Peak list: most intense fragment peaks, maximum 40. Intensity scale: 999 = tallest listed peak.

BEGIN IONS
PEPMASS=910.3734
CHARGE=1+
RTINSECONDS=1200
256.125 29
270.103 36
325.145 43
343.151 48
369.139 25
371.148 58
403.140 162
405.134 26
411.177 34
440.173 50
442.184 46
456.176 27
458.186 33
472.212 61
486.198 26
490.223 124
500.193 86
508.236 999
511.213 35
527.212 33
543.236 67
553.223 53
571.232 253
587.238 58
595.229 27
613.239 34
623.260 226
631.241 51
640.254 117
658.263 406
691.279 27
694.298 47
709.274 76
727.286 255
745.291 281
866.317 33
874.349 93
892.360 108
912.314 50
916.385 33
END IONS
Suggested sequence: DTADPASSF
ID confidence: secure
Modifications: none | Elemental formula: C38H55N9O17 | Precursor error: -6.0 ppm | Share of listed intensity explained: 77% | Backbone bonds with an ion: 7 of 8 | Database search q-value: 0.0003 | Protein: PH domain leucine-rich repeat-containing protein phosphatase 2 (PHLPP2, Q6ZVD8) | Residues: 883-891 | Protein's organism: Homo sapiens | Precursor neutral mass: 909.366 Da | Order taken from the database: D1-T2
Assignments: y4 411.177; y5 508.236; y6 623.260; y7 694.298; b4 403.140; b5 500.193; b6 571.232; b7 658.263; b8 745.291; y5-18 490.223; b6-18 553.223; b7-18 640.254; b8-18 727.286; a6 543.236; precursor-18 892.360; int PAS 256.125; int DPAS 371.148

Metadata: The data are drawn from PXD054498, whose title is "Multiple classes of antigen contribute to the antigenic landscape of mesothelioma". Sample source (organism): Homo sapiens. Sample details: material: pleural effusion cells; clinical group: epithelioid malignant pleural mesothelioma; extract: HLA class I peptides (W6/32 immunoprecipitation). Prep note: protease digestion skipped. Instrument of acquisition: Bruker Daltonics timsTOF series.